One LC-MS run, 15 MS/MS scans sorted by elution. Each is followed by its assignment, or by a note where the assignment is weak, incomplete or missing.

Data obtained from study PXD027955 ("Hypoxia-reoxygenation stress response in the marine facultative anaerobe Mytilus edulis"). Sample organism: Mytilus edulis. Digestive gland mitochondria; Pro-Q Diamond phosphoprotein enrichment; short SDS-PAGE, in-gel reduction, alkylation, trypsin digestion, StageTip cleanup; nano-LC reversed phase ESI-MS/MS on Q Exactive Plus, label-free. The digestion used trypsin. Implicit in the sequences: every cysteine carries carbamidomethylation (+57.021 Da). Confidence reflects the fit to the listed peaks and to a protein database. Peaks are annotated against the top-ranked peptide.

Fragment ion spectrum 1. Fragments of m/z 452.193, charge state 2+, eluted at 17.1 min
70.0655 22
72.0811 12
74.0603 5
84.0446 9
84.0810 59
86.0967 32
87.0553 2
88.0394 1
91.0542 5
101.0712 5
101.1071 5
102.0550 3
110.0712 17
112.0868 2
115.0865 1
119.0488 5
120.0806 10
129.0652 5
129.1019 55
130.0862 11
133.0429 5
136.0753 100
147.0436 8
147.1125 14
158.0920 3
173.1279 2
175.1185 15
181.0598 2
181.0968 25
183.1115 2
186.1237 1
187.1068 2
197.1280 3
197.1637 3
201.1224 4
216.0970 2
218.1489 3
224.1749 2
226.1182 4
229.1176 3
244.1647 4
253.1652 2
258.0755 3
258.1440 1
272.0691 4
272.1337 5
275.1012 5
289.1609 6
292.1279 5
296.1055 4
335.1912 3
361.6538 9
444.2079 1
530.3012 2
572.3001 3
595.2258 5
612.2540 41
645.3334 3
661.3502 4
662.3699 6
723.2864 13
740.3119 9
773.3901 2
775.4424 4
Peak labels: none
Leading candidate: no reliable match

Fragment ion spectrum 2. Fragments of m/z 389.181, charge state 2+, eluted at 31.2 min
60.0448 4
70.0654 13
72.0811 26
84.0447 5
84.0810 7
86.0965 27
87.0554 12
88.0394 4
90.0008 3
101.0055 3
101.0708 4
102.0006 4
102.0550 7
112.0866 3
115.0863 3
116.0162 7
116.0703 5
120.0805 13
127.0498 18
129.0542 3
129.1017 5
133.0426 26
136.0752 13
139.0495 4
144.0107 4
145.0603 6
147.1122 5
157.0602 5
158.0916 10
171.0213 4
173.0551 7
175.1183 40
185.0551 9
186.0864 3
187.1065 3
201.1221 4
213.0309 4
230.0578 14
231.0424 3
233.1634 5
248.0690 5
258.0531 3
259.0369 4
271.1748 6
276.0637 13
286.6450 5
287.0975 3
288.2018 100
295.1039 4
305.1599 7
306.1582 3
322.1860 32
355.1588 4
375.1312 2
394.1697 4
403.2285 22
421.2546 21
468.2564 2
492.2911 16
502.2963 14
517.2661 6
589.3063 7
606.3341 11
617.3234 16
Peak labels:
y1 +K 147.1122
y5 502.2963
y6 +D 617.3234
b2 +CD 276.0637
y1-H2O 129.1017
y2-NH3 187.1065
b2-H2O 258.0531
a1 133.0426
a2 248.0690
K-NH3 immonium 84.0810
L/I immonium 86.0965
N immonium 87.0554
D immonium 88.0394
Leading candidate: CDANIGK
Conf.: tentative, 40%

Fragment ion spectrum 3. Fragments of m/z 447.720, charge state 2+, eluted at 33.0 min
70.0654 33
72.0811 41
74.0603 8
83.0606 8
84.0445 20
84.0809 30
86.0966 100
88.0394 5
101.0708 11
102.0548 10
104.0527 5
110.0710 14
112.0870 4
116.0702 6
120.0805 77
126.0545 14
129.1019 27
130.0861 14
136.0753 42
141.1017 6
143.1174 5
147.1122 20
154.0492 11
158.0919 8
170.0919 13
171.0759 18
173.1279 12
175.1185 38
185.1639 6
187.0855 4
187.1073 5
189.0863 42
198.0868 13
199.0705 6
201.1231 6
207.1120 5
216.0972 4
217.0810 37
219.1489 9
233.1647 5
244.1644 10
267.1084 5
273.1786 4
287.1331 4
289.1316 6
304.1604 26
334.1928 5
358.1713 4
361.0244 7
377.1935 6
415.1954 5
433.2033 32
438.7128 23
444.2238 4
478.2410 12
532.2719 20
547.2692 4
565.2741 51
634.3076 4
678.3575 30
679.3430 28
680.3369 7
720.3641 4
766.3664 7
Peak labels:
y1 +R 175.1185
y3 +AM 377.1935
y4 +T 478.2410
y5 +S 565.2741
y6 +I 678.3575
b2 +SE 217.0810
y1-NH3 158.0919
y2-NH3 289.1316
y5-H2O 547.2692
b2-H2O 199.0705
a2 189.0863
prec-H2O²⁺ 438.7128
T immonium 74.0603
E-H2O immonium 84.0445
L/I immonium 86.0966
E immonium 102.0548
M immonium 104.0527
R-NH3 immonium 112.0870
Leading candidate: SEISTAMR
Conf.: fairly confident, 90%

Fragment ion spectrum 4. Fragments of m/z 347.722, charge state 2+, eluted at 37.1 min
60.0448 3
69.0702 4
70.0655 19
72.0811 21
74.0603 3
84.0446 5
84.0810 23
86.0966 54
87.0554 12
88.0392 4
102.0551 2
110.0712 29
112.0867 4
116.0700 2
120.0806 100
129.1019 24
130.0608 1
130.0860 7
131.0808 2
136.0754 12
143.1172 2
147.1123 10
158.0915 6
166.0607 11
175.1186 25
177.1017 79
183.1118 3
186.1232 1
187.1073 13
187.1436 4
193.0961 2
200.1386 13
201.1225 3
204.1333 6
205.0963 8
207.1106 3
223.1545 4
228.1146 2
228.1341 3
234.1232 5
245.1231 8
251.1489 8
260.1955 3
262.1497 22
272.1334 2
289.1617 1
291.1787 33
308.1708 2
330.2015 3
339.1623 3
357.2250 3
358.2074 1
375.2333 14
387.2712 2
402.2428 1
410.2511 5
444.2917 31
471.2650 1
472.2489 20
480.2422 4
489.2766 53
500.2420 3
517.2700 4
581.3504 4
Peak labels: none
Leading candidate: no confident match

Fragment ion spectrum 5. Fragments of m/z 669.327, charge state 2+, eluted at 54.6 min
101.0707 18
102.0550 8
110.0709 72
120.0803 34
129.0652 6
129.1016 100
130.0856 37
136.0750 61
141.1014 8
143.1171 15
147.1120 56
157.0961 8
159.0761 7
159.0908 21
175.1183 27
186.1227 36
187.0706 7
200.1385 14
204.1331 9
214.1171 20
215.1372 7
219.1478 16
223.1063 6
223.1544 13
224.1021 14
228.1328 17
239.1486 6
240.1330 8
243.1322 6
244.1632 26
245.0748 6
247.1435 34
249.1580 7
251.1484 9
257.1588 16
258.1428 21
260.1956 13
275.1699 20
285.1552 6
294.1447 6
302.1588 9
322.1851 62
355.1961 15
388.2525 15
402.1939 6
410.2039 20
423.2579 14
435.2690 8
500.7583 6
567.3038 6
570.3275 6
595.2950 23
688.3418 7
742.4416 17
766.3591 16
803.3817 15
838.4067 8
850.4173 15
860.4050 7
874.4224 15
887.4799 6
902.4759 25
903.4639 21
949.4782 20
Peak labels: none
Leading candidate: no peptide assigned

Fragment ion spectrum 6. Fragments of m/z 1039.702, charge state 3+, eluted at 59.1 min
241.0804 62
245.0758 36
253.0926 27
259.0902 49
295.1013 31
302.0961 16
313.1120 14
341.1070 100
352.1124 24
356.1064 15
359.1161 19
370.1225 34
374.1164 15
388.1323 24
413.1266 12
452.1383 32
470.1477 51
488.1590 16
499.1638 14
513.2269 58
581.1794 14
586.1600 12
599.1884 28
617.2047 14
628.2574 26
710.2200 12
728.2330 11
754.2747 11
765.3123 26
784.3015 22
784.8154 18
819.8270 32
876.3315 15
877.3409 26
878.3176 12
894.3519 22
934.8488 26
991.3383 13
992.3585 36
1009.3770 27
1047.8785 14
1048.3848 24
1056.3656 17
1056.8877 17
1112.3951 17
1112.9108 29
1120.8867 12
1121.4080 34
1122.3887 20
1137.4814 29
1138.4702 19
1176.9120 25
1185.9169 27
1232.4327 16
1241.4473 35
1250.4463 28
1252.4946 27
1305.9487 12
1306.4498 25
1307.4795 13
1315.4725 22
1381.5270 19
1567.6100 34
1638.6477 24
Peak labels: none
Leading candidate: no reliable match

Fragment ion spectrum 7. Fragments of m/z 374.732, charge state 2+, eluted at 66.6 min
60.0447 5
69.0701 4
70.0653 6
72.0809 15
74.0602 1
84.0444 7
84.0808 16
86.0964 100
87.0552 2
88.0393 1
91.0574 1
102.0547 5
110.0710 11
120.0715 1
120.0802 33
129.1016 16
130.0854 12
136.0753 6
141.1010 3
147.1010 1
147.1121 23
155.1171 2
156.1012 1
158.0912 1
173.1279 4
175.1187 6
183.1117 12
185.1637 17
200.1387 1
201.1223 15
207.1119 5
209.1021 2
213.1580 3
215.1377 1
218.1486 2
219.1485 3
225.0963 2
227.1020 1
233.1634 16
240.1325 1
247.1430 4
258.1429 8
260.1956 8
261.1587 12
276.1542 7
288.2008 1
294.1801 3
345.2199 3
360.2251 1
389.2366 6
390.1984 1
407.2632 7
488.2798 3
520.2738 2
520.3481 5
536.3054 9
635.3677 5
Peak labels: none
Leading candidate: unknown

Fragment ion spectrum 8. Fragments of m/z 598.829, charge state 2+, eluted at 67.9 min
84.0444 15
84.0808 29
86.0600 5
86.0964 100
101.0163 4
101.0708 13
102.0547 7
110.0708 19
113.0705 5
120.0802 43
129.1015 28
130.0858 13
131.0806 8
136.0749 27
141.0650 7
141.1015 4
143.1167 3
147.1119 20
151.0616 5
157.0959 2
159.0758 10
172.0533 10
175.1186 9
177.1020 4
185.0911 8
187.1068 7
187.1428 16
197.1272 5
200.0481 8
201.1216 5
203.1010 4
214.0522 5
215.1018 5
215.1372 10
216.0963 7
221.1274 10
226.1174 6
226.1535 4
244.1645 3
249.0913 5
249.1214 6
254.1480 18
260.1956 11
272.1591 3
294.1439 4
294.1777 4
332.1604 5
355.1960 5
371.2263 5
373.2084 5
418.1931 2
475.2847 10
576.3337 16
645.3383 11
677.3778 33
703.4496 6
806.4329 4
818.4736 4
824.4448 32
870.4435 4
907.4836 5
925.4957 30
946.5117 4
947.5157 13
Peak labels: none
Leading candidate: no confident match

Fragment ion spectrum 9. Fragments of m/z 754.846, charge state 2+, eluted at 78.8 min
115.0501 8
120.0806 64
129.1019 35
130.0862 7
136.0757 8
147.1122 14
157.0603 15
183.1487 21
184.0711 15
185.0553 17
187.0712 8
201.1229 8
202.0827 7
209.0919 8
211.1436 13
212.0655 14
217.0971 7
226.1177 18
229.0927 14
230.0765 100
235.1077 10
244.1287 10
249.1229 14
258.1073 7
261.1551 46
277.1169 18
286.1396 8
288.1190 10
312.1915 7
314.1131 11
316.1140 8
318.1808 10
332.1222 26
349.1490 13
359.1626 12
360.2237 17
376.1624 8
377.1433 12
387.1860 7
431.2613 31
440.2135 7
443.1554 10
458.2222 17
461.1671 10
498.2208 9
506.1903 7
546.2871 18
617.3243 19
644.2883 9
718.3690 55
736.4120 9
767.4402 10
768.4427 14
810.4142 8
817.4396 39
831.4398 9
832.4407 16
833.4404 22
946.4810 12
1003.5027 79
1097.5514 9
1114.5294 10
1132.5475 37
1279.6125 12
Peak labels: none
Leading candidate: no peptide assigned

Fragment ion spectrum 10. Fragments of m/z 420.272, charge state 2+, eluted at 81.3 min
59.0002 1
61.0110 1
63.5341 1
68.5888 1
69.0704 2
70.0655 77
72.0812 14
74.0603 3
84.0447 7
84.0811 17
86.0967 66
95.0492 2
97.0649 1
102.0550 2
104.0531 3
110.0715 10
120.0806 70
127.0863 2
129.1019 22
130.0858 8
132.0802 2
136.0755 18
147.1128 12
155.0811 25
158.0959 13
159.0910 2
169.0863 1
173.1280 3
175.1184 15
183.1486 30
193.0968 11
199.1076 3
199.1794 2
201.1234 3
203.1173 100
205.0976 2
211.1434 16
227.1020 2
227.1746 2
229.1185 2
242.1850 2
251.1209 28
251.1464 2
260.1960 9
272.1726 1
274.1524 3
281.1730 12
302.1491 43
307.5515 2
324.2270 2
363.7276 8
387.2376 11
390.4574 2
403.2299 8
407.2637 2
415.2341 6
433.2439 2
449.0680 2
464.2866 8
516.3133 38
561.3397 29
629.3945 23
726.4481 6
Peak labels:
y1 +R 175.1184
y3 +LD 403.2299
y4 +L 516.3133
y5 +I 629.3945
y6 +P 726.4481
y6²⁺ 363.7276
b2 +LP 211.1434
b3 +I 324.2270
a2 183.1486
P immonium 70.0655
L/I immonium 86.0967
Leading candidate: LPILLDR
Conf.: leaning, 70%

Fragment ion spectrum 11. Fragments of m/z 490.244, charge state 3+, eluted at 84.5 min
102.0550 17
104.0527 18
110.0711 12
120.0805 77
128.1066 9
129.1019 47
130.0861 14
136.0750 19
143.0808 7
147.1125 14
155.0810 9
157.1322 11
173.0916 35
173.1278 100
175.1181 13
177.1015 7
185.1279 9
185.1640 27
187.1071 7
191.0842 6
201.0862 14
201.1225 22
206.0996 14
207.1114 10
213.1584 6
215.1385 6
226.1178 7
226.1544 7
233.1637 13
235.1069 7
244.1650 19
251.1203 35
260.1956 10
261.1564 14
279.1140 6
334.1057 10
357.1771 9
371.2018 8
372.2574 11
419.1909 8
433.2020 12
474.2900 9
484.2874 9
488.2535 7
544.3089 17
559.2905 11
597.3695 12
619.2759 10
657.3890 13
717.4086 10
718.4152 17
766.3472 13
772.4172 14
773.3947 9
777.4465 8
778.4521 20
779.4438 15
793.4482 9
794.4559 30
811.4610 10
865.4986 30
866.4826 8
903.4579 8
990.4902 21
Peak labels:
y1 +K 147.1125
y2 +P 244.1650
y3 +K 372.2574
y5 +GD 544.3089
y6 +L 657.3890
y7 +D 772.4172
y8 +M 903.4579
y9 +S 990.4902
b2 +TV 201.1225
y1-H2O 129.1019
y1-NH3 130.0861
y2-H2O 226.1544
a2 173.1278
SMD internal 334.1057
M immonium 104.0527
F immonium 120.0805
Leading candidate: TVMFSMDLGDKPK
Conf.: confident, 99%

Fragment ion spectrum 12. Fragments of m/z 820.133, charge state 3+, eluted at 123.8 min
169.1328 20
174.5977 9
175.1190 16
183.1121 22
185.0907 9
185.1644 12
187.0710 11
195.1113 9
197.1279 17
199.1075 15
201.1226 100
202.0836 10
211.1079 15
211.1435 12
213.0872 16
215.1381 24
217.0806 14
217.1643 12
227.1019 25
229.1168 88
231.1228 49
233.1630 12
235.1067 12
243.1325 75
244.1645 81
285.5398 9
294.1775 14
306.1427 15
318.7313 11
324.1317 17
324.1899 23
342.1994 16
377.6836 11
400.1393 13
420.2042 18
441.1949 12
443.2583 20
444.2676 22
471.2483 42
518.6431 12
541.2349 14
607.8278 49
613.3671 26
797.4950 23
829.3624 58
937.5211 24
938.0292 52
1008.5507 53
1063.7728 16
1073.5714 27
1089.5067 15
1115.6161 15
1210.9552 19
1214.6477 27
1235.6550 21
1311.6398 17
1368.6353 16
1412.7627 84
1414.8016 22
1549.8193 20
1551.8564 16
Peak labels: none
Leading candidate: unknown

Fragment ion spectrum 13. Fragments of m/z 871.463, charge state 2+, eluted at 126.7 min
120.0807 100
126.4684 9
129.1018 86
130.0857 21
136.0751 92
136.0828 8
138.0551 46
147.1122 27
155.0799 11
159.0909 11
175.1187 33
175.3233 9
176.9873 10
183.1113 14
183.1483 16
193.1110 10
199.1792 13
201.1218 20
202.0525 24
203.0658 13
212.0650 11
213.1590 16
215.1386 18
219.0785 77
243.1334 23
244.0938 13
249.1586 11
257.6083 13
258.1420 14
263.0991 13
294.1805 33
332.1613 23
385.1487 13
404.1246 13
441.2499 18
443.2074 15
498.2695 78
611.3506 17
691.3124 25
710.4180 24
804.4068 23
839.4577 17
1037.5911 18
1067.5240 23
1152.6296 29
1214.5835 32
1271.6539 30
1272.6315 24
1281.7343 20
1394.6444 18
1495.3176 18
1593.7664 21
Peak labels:
y1 +K 147.1122
y2 +F 294.1805
y3 +F 441.2499
y4 +G 498.2695
y5 +I 611.3506
y6 +V 710.4180
y9 +EVV 1037.5911
y10 +D 1152.6296
b2 +AM(ox) 219.0785
b3 +I 332.1613
y1-H2O 129.1018
y1-NH3 130.0857
b2-CH4SO 155.0799
F immonium 120.0807
Leading candidate: AM(ox)IEKDEVVVIGFFK selected as M+1
Conf.: fairly confident, 90%

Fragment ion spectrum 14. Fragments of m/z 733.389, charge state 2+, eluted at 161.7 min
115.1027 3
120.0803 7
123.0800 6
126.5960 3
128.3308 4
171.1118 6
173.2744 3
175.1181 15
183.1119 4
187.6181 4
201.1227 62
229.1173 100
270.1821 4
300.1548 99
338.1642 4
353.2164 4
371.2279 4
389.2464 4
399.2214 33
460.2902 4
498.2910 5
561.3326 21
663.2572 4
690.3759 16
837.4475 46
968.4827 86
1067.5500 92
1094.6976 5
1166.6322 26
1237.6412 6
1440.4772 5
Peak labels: none
Leading candidate: no confident match

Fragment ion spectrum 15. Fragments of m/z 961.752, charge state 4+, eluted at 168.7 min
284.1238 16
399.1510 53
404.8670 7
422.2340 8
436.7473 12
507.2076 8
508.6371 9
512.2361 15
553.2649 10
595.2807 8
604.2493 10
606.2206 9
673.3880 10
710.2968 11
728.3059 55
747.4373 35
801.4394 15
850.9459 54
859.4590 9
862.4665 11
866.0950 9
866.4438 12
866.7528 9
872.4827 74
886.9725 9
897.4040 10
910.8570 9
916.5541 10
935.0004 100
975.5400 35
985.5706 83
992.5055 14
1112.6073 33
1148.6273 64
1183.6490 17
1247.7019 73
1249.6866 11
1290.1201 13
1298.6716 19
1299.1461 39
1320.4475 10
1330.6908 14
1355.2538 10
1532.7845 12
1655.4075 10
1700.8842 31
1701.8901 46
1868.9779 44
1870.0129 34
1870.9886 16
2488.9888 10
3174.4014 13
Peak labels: none
Leading candidate: unidentified
Some peaks fit a peptide that may have been co-isolated: KGSITSVQAIYVPADDLTDPAPATTFAHLDATTVLSR/4 at m/z 961.50, with b7 673.3880, y7 747.4373, y8 862.4665, b9 872.4827, b10 985.5706, y10 1112.6073, b11 1148.6273, y11 1183.6490, b12 1247.7019, y18 1868.9779